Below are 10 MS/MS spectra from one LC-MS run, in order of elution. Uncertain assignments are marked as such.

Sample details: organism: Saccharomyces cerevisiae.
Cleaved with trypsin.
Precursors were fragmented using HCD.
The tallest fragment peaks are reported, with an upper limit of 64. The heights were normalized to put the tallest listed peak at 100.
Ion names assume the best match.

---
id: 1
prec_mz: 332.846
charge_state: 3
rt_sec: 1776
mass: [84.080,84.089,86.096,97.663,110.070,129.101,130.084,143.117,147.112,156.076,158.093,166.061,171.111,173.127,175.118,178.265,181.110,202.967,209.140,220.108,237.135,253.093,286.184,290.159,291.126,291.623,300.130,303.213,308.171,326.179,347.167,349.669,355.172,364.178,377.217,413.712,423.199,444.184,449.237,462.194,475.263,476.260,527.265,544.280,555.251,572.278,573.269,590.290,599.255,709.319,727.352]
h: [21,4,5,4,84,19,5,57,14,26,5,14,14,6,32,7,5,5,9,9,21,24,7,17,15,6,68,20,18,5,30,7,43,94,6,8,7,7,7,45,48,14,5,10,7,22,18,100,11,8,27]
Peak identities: 84.080 [imm. K-NH3]; 110.070 [imm. H]; 129.101 [y1-H2O]; 130.084 [y1-NH3]; 143.117 [a2]; 147.112 [y1]; 171.111 [b2]; 209.140 [internal VH-CO]; 237.135 [internal VH]; 253.093 [internal HN[Deamidated]]; 286.184 [y2-NH3]; 303.213 [y2]; 308.171 [internal AVH]; 355.172 [y6-H2O^2]; 364.178 [y6^2]; 413.712 [y7^2]; 423.199 [internal AVHN[Deamidated]]; 444.184 [internal N[Deamidated]GDR]; 449.237 [y8^2]; 475.263 [y4]; 572.278 [y5-H2O]; 573.269 [y5-NH3]; 590.290 [y5]; 727.352 [y6]
Candidates:
#1 VAVHN[Deamidated]GDRK (99%)
Modifications: deamidation on N5

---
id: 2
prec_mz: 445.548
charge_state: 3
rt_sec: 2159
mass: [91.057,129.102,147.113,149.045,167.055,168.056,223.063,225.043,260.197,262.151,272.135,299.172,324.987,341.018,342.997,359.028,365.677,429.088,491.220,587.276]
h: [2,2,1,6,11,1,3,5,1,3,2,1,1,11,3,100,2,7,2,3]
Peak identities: 262.151 [y2]; 272.135 [b2]; 365.677 [y6-H2O^2]; 491.220 [y4]; 587.276 [b5]
Candidates:
#1 RN[Deamidated]LSDEKNDSR (40%)

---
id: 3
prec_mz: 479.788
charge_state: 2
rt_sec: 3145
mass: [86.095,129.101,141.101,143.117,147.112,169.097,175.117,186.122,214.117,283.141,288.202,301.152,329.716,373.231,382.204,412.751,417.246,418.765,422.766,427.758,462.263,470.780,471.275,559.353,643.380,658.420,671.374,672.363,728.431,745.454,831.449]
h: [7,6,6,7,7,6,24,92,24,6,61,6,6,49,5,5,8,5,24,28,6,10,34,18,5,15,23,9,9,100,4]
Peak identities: 86.095 [imm. L/I]; 175.117 [y1]; 186.122 [a2]; 214.117 [b2]; 283.141 [b3-H2O]; 288.202 [y2]; 301.152 [b3]; 329.716 [y5^2]; 373.231 [y6^2]; 382.204 [b4-H2O]; 417.246 [y3]; 422.766 [y7^2]; 470.780 [precursor-H2O^2]; 471.275 [precursor-NH3^2]; 559.353 [y4]; 658.420 [y5]; 671.374 [b6]; 728.431 [y6-NH3]; 745.454 [y6]
Candidates:
#1 NVSVK[Methyl]EIR (90%)
Modifications: methylation on K5

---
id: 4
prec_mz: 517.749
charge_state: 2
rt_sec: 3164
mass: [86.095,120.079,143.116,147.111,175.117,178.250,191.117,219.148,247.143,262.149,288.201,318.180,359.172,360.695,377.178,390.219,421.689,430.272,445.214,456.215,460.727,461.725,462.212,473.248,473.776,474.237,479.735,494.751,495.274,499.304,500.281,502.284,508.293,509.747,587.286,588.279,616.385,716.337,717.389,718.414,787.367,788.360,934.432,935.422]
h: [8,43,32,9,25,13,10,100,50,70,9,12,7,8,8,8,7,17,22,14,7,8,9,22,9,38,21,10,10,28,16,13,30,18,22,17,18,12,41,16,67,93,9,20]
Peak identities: 120.079 [imm. F]; 175.117 [y1]; 219.148 [a2]; 247.143 [b2]; 262.149 [y2]; 318.180 [b3]; 359.172 [y3-H2O]; 377.178 [y3]; 456.215 [y4-H2O]; 474.237 [y4]; 588.279 [y5]; 788.360 [y7]; 935.422 [y8]
Candidates:
#1 VFAENPN[Deamidated]SR (95%)
Modifications: deamidation on N7

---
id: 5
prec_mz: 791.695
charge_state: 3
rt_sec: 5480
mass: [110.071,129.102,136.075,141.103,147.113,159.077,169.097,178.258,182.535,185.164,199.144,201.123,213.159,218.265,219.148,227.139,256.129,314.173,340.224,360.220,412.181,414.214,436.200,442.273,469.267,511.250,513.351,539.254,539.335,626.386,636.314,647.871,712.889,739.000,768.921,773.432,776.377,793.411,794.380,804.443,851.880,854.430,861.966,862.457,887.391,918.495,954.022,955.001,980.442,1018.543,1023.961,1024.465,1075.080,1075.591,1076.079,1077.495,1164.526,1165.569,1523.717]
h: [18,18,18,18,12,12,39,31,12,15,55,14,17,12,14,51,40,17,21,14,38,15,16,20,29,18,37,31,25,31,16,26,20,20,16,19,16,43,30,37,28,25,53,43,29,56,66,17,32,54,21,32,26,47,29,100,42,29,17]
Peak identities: 110.071 [imm. H]; 129.102 [y1-H2O]; 136.075 [imm. Y]; 147.113 [y1]; 159.077 [b2]; 256.129 [b3]; 360.220 [y3]; 739.000 [y20^3]; 851.880 [y15^2]; 854.430 [y7]; 887.391 [y16^2]; 980.442 [y17^2]; 1023.961 [y18^2]; 1024.465 [y18^2 13C]
Candidates:
#1 GTPASWASMN[Deamidated]AYSGHSFIM[Oxidation]VNK (70%)
#2 GTPASWASM[Oxidation]N[Deamidated]AYSGHSFIMVNK (5%)
The site of the modification is ambiguous.

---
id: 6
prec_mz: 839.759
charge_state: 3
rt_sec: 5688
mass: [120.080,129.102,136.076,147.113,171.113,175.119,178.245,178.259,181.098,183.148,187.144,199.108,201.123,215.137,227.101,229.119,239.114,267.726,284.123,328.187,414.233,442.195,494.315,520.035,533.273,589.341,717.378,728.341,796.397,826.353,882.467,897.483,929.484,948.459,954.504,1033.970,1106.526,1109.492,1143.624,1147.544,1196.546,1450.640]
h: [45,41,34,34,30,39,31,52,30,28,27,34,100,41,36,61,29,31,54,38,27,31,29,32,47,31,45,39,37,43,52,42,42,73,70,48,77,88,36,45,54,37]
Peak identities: 120.080 [imm. F]; 175.119 [y1]; 239.114 [b2]; 328.187 [internal DVL]; 533.273 [y5]; 728.341 [b6]; 948.459 [y9]; 954.504 [b8]; 1106.526 [y11]
Candidates:
#1 THQFDVLIIGGGATGTGC[+71.0371]ALDAATR at M+1 (90%)

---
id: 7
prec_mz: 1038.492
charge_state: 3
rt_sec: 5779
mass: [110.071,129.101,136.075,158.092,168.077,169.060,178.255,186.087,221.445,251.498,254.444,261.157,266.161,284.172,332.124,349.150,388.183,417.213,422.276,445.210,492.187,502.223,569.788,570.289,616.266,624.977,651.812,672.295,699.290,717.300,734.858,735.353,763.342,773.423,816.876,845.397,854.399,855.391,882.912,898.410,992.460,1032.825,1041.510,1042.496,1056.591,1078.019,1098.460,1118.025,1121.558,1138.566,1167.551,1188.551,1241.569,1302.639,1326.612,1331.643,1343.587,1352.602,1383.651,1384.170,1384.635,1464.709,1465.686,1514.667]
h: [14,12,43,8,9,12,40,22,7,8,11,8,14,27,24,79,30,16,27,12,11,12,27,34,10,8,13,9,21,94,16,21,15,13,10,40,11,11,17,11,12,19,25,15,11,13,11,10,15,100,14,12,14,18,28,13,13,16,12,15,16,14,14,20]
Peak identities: 110.071 [imm. H]; 129.101 [y1-H2O]; 136.075 [imm. Y]; 158.092 [a2]; 168.077 [b2-H2O]; 169.060 [b2-NH3]; 186.087 [b2]; 266.161 [y2-H2O]; 284.172 [y2]; 332.124 [b3-NH3]; 349.150 [b3]; 422.276 [internal PPVK]; 445.210 [b4-NH3]; 492.187 [y4]; 569.788 [y10^2]; 570.289 [y10^2 13C]; 616.266 [b6-NH3]; 717.300 [y6]; 734.858 [b13-H2O^2]; 735.353 [b13-H2O^2 13C]; 763.342 [b7-NH3]; 816.876 [b14-NH3^2]; 845.397 [y7]; 882.912 [y14^2]; 898.410 [b15-NH3^2]; 1032.825 [precursor-NH3^3]; 1041.510 [y9]; 1118.025 [y18^2]; 1138.566 [y10]; 1167.551 [y19^2]; 1302.639 [b22-H2O^2]; 1326.612 [y22^2]; 1331.643 [b12-H2O]
Candidates:
#1 QGYLGNFVNNEIHYYYPPVKPQGC[+47.9847]HK (40%)

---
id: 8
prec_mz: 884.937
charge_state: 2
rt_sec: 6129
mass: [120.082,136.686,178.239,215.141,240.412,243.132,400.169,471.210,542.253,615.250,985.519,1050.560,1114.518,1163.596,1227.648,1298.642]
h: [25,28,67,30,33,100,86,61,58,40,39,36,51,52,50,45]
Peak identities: 243.132 [a2]; 400.169 [b3]; 471.210 [b4]; 542.253 [b5]; 985.519 [y8]; 1050.560 [y9-CH4SO]; 1227.648 [y10]; 1298.642 [y11]
Candidates:
#1 [Acetyl]-DIEAALETYNLM[Oxidation]SLK (40%)

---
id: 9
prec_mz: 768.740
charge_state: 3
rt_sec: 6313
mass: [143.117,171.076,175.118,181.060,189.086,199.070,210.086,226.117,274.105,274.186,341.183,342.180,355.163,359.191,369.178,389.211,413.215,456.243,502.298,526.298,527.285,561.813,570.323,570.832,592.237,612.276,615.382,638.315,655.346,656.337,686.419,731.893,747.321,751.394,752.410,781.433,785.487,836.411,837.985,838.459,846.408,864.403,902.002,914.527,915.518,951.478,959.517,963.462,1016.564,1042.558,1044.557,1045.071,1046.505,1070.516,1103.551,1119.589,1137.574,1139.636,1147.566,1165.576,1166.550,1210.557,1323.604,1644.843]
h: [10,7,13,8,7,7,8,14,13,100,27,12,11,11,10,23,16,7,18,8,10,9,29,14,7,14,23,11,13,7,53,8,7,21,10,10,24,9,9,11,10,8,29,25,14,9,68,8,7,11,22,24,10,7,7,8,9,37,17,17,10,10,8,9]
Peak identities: nothing assigned
Candidates: no confident match

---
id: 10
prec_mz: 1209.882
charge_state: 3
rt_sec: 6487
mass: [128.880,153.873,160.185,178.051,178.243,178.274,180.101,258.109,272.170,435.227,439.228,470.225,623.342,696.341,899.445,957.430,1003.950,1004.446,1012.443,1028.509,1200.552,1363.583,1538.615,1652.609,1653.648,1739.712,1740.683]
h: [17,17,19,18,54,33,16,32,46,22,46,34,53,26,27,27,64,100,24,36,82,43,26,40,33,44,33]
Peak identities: 439.228 [y3]; 470.225 [internal PGLSD]; 623.342 [y5]; 899.445 [y7]; 1003.950 [y17^2]; 1004.446 [y17^2 13C]; 1028.509 [y8]; 1200.552 [y10]; 1739.712 [y14]
Candidates:
#1 VEENGTWTLFSPTSAPGLSDC[+71.0371]YGDEFEALYTR at M+1 (60%)